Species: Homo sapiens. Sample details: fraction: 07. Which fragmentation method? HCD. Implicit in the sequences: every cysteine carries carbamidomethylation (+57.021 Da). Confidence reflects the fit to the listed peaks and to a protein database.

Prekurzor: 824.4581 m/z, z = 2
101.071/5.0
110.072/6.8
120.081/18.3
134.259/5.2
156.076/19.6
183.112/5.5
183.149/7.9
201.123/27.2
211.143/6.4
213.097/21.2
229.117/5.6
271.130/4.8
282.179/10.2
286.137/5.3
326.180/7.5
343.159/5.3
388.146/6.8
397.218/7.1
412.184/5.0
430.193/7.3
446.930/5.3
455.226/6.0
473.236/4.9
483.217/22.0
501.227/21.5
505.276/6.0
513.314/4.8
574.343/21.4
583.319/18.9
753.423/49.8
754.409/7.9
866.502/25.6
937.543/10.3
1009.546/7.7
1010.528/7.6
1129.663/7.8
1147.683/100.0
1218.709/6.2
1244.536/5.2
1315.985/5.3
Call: DLGGSAPLAIGLSVALGH
Chance of being right: 0.99
Could also be: nothing close
Modifications: none | Formula: C73H122N20O23 | Explained intensity: 81% | Bonds covered: 13 of 17 | Source protein: Aquaporin-1 (AQP1, P29972) | Species: Homo sapiens | Precursor neutral mass: 1646.902 Da | Stretches of unproven order: D1-L2, P7-L8, G11-L12, S13-V14
Annotated peaks: imm. H 110.072, y1 156.076, PL-CO internal 183.149, a2 201.123, PL internal 211.143, y2 213.097, b2 229.117, APL internal 282.179, b3 286.137, y3 326.180, b4 343.159, y4 397.218, b5-H2O 412.184, b5 430.193, a6 473.236, b6-H2O 483.217, b6 501.227, y12++ 574.343, y6 583.319, y8 753.423, y9 866.502, y10 937.543, y12-H2O 1129.663, y12 1147.683, y13 1218.709